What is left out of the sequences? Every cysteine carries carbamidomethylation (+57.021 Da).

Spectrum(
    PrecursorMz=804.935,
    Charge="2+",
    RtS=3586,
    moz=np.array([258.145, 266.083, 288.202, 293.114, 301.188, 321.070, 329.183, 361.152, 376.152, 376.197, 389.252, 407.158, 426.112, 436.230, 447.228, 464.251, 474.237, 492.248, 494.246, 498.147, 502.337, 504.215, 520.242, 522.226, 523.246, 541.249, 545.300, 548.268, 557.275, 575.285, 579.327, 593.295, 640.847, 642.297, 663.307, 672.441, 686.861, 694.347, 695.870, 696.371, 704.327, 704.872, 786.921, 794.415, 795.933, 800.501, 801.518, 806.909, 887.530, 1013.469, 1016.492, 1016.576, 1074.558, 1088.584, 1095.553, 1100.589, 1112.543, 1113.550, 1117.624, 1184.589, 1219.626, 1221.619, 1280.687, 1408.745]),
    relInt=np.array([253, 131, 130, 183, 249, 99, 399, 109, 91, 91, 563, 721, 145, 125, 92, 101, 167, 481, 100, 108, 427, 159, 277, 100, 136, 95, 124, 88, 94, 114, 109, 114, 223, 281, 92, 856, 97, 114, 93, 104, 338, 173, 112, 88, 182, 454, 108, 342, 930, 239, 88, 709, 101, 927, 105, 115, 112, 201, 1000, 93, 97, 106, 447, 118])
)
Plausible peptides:
1. SLGAYTESQGIITIR (prob. 65%)
2. SLGAYTESQGLITIR (prob. 35%)
These differ only by I and L, which have the same mass.
Fragment matches for the first candidate: 258.145: b3, 288.202: y2, 301.188: a4, 329.183: b4, 389.252: y3, 464.251: a5, 474.237: b5-H2O, 492.248: b5, 502.337: y4, 575.285: b6-H2O, 593.295: b6, 640.847: y11 2+, 672.441: y6, 695.870: y13-H2O 2+, 696.371: y13-H2O 2+ iso1, 704.327: b7-H2O, 704.872: y13 2+, 795.933: p-H2O 2+, 800.501: y7, 887.530: y8, 1016.576: y9, 1100.589: y10-NH3, 1117.624: y10, 1280.687: y11, 1408.745: y13

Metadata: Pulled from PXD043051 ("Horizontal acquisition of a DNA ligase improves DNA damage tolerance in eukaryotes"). Derived from Adineta vaga. Sample details: material: whole animal soluble protein extract. The protein sample was treated with trypsin for digestion. Run on timsTOF Pro.